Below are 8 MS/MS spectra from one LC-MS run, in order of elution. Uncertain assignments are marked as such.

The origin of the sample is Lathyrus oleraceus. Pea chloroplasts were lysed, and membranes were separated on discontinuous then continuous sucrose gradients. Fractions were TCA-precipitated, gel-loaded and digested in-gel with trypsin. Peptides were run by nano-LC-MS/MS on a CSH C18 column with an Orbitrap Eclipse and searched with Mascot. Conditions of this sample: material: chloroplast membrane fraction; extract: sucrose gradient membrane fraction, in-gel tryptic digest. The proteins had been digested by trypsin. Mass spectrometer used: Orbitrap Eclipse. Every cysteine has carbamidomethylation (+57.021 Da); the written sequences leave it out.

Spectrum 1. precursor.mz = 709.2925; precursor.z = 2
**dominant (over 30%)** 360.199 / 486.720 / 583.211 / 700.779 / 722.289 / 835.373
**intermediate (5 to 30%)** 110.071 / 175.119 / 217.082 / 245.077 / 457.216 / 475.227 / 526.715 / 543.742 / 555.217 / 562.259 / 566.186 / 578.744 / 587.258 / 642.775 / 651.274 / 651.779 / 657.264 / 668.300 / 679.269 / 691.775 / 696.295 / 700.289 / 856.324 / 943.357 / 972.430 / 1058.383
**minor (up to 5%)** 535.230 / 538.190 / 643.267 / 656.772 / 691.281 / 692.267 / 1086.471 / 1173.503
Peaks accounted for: none made
Top candidate: no confident match
Measured neutral mass: 1416.570 Da
A peptide near this m/z would explain some peaks: DESNHICSNGQR, 2+, precursor 708.80. Ions: 175.119 = y1, 245.077 = b2, 360.199 = y3, 583.211 = b5, 696.295 = b6, 856.324 = b7, 943.357 = b8

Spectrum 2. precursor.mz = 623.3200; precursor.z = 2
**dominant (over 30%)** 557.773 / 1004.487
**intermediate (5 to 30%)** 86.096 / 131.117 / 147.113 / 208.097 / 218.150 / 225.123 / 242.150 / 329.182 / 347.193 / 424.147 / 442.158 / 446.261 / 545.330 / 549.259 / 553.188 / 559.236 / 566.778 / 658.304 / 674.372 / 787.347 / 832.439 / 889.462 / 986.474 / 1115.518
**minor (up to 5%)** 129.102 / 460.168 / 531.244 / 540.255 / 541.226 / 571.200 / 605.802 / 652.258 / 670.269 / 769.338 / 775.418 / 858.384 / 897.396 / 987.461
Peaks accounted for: none made
Top candidate: unassigned
Measured neutral mass: 1244.625 Da

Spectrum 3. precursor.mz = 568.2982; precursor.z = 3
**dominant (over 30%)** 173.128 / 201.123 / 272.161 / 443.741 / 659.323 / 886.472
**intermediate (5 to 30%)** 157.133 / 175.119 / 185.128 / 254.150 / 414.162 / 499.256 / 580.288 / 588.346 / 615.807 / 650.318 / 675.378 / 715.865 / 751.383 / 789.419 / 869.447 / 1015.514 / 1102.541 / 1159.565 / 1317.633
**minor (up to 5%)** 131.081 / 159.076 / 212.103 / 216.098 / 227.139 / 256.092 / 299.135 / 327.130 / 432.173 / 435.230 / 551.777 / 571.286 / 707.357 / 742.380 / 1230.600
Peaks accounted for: none made
Top candidate: no confident match
Measured neutral mass: 1701.873 Da
A peptide near this m/z would explain some peaks: SLALSAGSEPNSPTSKR, 3+, precursor 567.96. Ions: 175.119 = y1, 201.123 = b2, 272.161 = b3, 588.346 = y5, 675.378 = y6, 789.419 = y7, 886.472 = y8, 1015.514 = y9, 1102.541 = y10, 1159.565 = y11, 1230.600 = y12, 1317.633 = y13

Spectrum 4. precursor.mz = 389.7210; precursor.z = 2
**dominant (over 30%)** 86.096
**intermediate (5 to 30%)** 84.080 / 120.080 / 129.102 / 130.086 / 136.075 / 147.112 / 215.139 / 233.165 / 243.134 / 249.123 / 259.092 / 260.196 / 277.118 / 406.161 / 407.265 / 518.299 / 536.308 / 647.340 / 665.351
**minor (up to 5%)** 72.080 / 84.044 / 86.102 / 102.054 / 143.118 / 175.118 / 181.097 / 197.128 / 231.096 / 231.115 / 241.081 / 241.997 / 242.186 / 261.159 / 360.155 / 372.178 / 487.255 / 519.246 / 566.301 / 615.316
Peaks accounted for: none made
Top candidate: no peptide assigned
Measured neutral mass: 777.427 Da

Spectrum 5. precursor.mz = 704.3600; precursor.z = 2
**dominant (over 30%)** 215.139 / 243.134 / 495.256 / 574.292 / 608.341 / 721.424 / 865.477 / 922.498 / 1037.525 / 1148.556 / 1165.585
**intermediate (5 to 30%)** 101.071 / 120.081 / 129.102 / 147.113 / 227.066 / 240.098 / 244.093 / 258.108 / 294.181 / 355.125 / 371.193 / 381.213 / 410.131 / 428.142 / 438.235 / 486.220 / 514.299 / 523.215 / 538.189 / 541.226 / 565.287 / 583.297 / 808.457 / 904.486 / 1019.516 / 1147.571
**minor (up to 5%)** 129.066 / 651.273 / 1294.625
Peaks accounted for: none made
Top candidate: no peptide assigned
Measured neutral mass: 1406.705 Da

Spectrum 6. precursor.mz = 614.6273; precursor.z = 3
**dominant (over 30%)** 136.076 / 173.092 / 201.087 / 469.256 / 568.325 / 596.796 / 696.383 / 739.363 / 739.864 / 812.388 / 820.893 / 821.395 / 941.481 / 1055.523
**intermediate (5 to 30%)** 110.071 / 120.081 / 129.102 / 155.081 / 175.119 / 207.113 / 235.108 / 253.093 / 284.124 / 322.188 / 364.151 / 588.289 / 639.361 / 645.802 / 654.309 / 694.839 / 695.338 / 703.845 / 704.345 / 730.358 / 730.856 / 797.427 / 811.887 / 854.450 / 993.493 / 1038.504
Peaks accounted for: none made
Top candidate: no peptide assigned
Measured neutral mass: 1840.860 Da
A peptide near this m/z would explain some peaks: AEYAVDHNSGTGAVFFR, 3+, precursor 614.29. Ions: 175.119 = y1, 201.087 = b2, 322.188 = y2, 364.151 = b3, 469.256 = y3, 568.325 = y4, 639.361 = y5, 696.383 = y6, 797.427 = y7, 854.450 = y8, 941.481 = y9, 1055.523 = y10

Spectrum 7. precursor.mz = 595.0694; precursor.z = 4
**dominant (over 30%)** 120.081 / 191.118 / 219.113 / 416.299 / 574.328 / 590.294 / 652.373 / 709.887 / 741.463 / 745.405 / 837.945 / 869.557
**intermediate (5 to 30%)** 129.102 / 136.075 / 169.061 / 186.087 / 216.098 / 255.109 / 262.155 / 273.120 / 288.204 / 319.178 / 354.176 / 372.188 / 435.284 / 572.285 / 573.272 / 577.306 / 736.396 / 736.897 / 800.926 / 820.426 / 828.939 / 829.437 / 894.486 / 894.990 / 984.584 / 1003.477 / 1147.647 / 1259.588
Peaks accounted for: none made
Top candidate: no peptide assigned
Measured neutral mass: 2376.248 Da

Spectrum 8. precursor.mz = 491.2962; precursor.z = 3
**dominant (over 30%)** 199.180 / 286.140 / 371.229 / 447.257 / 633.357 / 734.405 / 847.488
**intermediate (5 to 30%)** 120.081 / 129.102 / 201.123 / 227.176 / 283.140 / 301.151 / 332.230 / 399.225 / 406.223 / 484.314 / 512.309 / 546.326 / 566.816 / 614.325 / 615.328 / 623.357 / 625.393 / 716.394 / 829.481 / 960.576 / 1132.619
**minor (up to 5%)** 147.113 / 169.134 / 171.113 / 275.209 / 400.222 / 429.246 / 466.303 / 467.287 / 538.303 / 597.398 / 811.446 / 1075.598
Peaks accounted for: none made
Top candidate: no reliable match
Measured neutral mass: 1470.867 Da